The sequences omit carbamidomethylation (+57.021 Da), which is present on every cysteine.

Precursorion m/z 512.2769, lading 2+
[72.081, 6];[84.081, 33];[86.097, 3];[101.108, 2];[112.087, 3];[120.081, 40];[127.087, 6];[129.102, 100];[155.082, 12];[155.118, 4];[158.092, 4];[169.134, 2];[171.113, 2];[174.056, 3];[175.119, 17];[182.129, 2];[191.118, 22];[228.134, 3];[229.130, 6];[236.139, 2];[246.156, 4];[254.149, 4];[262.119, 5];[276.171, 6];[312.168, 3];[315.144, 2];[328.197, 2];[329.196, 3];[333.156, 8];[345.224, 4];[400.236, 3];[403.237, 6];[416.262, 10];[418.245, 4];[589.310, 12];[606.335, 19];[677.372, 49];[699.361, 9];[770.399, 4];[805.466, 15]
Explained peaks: y(1) +R = 175.119; y(3) +PG = 329.196; y(6) +PLC = 699.361; y(7) +A = 770.399; b(2) +GP = 155.082; b(3) +V = 254.149; y(1)-NH3 = 158.092; y(3)-NH3 = 312.168; b(3)-H2O = 236.139; a(2) = 127.087; imm. V = 72.081; imm. L/I = 86.097; imm. R-NH3 = 112.087
Top candidate: GPVAPLCPGR (strong, 90%)
Mods: only the fixed ones
Molecular formula: C44H74N14O12S
Calculated mass: 1022.5331 Da
Precursor mass error: +6.0 ppm
Cleavages seen: 5 of 9
Source protein: Alpha-2-HS-glycoprotein (Ahsg, P24090)
Location: 337-346
Residues whose order the peaks leave open: G1-P2, P5-C7, P8-G9

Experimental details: The biological source of the sample is Rattus rattus. Sample conditions: material: limb bone; extract: acid-insoluble guanidine hydrochloride extract. Digestion enzyme: trypsin. Note that the instrument was Q Exactive HF.